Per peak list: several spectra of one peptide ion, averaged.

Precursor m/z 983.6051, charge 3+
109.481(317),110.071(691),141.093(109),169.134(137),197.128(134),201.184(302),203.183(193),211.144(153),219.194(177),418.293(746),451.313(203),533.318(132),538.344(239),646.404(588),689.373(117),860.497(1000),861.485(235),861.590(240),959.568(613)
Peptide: (itraq8)-LIDVDVPVIGGHAGITILPLLSK(itraq8)
Estimated probability: 0.90
Could also be: none close
PTMs: an iTRAQ 8-plex tag on the N-terminus and an iTRAQ 8-plex tag on K23
Molecular formula: C123[13C]14H234N32[15N]2O36
Intensity explained: 71%
Backbone bonds with an ion: 6 of 22
From protein: Malate dehydrogenase, chloroplastic (At3g47520, Q9SN86)
Location: 247-269
Taxon: Arabidopsis thaliana
Residues the ladder does not order: I2-D3, V4-D5, P7-L21
Fragment annotation: 110.071 = Imm-H, 169.134 = VP-CO internal, 197.128 = VP internal, 211.144 = LP internal, 418.293 = b(1)+, 451.313 = y(1)+, 538.344 = y(2)+, 646.404 = b(3)+, 860.497 = b(5)+, 959.568 = b(6)+

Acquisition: Source species: Arabidopsis thaliana. The method of fragmentation was HCD.